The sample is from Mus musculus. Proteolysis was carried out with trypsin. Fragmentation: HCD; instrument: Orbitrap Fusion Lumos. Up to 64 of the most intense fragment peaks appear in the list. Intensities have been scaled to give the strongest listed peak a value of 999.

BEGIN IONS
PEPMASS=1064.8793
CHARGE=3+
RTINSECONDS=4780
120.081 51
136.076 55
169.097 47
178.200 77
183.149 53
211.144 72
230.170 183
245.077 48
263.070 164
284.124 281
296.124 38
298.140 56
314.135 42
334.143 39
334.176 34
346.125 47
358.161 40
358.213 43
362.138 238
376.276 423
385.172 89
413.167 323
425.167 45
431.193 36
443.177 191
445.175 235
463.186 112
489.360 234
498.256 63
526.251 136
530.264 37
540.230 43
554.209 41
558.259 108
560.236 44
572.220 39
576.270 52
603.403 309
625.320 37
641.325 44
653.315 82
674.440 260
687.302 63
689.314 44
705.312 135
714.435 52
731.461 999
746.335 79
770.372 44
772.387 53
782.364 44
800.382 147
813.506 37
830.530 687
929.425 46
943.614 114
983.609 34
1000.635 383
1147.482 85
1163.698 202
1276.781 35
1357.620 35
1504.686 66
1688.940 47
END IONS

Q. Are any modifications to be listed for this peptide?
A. Yes. To report: oxidation on M1 and a TMT 6/10/11-plex tag on K27.

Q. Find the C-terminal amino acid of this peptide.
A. Residue: lysine (K).

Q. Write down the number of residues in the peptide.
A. A total of 27 residues.

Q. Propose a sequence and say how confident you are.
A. M(+15.99)DVTIEPSEEPLFPADELYGIVGANLK(+229.16)
Estimated probability: 99%

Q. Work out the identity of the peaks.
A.
120.081	Imm-F
136.076	Imm-Y
169.097	PA internal
183.149	PL-28 internal
211.144	PL internal
230.170	cleaved tag
245.077	DE internal
263.070	b_2
284.124	PAD internal
296.124	EPS-18 internal
298.140	b_3-64
314.135	EPS internal
334.143	a_3
334.176	LYG internal
346.125	SEE internal
358.161	DEL internal
358.213	PLF internal
362.138	b_3
376.276	y_1
413.167	PADE internal
431.193	FPAD internal
443.177	EPSE internal
445.175	b_4-18
463.186	b_4
489.360	y_2
526.251	PADEL internal
540.230	PSEEP internal
558.259	b_5-18
576.270	b_5
603.403	y_3
641.325	PLFPAD internal
653.315	PSEEPL internal
674.440	y_4
687.302	b_6-18
689.314	PADELY internal
705.312	b_6
714.435	y_5-17
731.461	y_5
813.506	y_6-17
830.530	y_6
943.614	y_7
983.609	y_8-17
1000.635	y_8
1147.482	b_10
1163.698	y_9
1276.781	y_10
1357.620	b_12
1504.686	b_13
1688.940	y_14